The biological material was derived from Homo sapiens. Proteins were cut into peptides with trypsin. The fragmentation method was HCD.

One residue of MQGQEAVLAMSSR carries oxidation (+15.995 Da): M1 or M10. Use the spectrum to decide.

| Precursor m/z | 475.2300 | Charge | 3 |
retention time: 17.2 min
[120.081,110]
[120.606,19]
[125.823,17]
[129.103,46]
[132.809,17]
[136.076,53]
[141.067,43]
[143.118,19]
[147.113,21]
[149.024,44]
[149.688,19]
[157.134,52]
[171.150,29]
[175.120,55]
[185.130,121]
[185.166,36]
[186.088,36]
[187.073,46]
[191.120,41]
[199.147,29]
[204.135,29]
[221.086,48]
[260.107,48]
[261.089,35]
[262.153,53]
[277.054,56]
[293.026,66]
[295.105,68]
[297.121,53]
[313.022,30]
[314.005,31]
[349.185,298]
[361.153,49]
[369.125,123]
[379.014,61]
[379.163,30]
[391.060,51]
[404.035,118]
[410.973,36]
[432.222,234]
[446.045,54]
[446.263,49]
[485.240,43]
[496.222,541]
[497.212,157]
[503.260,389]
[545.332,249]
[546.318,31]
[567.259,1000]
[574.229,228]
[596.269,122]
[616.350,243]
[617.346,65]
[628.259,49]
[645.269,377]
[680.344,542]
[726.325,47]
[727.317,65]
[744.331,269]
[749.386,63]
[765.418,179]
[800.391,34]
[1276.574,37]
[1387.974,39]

Ion(s) y4 at 496.222, y5 at 567.259 and y6 at 680.344: match for M10, no match for M1. The peptide is MQGQEAVLAM[+15.9949]SSR; the site is M10.

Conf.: almost certain, 99%
Ions assigned: y1 +R at 175.120; y2 +S at 262.153; y3 +S at 349.185; y4 +M[+15.9949] at 496.222; y5 +A at 567.259; y6 +L at 680.344; b2 +MQ at 260.107; b5 +GQE at 574.229; b6 +A at 645.269; b7 +V at 744.331; y4-CH4SO at 432.222; y5-CH4SO at 503.260; b7-H2O at 726.325; b7-NH3 at 727.317; int(LA-CO) at 157.134; int(LA) at 185.130; int(QG) at 186.088